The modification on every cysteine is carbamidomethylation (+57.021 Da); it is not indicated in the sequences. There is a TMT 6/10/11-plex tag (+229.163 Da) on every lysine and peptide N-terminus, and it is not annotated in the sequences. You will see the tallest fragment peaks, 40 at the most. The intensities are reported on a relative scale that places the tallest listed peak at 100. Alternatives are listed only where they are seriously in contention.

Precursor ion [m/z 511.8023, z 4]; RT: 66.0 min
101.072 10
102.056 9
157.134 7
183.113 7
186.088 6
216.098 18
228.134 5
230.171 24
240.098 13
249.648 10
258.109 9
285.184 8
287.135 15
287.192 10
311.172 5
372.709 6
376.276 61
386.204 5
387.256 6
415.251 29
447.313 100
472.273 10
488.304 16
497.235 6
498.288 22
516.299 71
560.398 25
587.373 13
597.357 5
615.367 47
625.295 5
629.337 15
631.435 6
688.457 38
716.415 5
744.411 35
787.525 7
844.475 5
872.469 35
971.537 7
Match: GQTVEQVTNAVGALAK - 99%
Modified residues: only the fixed ones | Formula: C83[13C]8H156N22[15N]2O28 | Share of listed intensity explained: 89% | From protein: Myosin-2 (Myh2, G3UW82) | Taxon: Mus musculus | Order taken from the database: T8-A10
Marked peaks: 101.07 = imm. Q; 102.06 = imm. E; 186.09 = int(NA); 216.10 = int(TN); 228.13 = int(QV); 230.17 = cleaved tag; 240.10 = int(EQ-H2O); 258.11 = int(EQ); 287.14 = int(TNA); 287.19 = b(1); 376.28 = y(1); 386.20 = int(VTNA); 387.26 = a(2); 415.25 = b(2); 447.31 = y(2); 488.30 = a(3); 498.29 = b(3)-H2O; 516.30 = b(3); 560.40 = y(3); 587.37 = a(4); 597.36 = b(4)-H2O; 615.37 = b(4); 631.44 = y(4); 688.46 = y(5); 716.42 = a(5); 744.41 = b(5); 787.53 = y(6); 844.48 = a(6); 872.47 = b(6); 971.54 = b(7)

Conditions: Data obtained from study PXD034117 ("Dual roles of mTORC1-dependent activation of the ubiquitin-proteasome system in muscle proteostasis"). The sample comes from Mus musculus. Sample details: material: skeletal muscle. enzyme=trypsin. The peptides were measured on Q Exactive HF.